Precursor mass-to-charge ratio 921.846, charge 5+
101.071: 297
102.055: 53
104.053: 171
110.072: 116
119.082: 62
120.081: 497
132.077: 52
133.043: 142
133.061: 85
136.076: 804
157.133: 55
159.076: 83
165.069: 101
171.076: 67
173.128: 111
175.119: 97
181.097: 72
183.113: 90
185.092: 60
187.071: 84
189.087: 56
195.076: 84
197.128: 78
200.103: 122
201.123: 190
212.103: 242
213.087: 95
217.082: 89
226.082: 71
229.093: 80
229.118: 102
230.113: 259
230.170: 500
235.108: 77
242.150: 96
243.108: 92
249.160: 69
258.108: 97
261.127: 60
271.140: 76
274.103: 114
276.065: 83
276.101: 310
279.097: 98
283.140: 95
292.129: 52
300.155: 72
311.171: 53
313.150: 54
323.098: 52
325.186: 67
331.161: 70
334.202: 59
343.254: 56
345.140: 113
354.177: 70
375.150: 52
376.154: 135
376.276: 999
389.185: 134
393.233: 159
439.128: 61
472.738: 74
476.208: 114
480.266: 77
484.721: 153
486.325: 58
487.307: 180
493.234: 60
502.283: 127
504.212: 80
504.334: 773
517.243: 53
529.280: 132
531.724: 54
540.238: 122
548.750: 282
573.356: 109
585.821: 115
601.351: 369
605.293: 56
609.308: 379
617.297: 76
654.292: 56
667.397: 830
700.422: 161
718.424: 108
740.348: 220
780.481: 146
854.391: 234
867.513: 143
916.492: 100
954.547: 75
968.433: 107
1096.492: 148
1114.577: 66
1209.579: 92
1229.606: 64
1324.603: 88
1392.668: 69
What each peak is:
101.07	immonium Q
102.06	immonium E
104.05	immonium M
133.04	immonium C(cam)
136.08	immonium Y
230.17	tag ion
258.11	int ADA
271.14	int QAA
274.10	int SAD
300.16	int DAI
313.15	int TQT-H2O
331.16	int TQT
334.20	y3++
345.14	int SADA
375.15	int TSAD
376.15	int DIM(ox)
376.28	y1
389.19	int IM(ox)Q
393.23	b1
439.13	int YDC(cam)
480.27	b2
486.33	y2-H2O
487.31	y2-NH3
504.21	int DIM(ox)Q
504.33	y2
517.24	int M(ox)QLQ
609.31	b3
667.40	y3
740.35	b4
780.48	y4
854.39	b5
867.51	y5
954.55	y6
968.43	b6
1096.49	b7
1114.58	y7
1209.58	b8
1229.61	y8
1324.60	b9
1392.67	y9
Proposed sequence: (tmt)-YSEMNNQIDIM(ox)QLQAAQTVTQTSADAIYDC(cam)SSLYQK(tmt) isolated at M+2 (70%) / (tmt)-YSEMNNQIDIM(ox)QLQ(deam)AAQTVTQTSADAIYDC(cam)SSLYQK(tmt) isolated at M+1 (5%) / (tmt)-YSEMNNQIDIM(ox)Q(deam)LQAAQTVTQTSADAIYDC(cam)SSLYQK(tmt) isolated at M+1 (5%) / (tmt)-YSEMNNQIDIM(ox)QLQAAQ(deam)TVTQTSADAIYDC(cam)SSLYQK(tmt) isolated at M+1 (5%)
Protein match: Angiopoietin-related protein 7 (ANGPTL7, O43827)
Protein's organism: Homo sapiens

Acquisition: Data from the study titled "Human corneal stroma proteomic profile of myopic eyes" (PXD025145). Species sampled: Homo sapiens. Sample conditions: run type: fraction series; material: corneal stroma tissue (surgical lenticule); clinical group: myopia; tmt channels: low myopia (3 pools) and high myopia (3 pools); fraction: fraction 8. The digesting enzyme was trypsin. Acquisition: HCD on Q Exactive.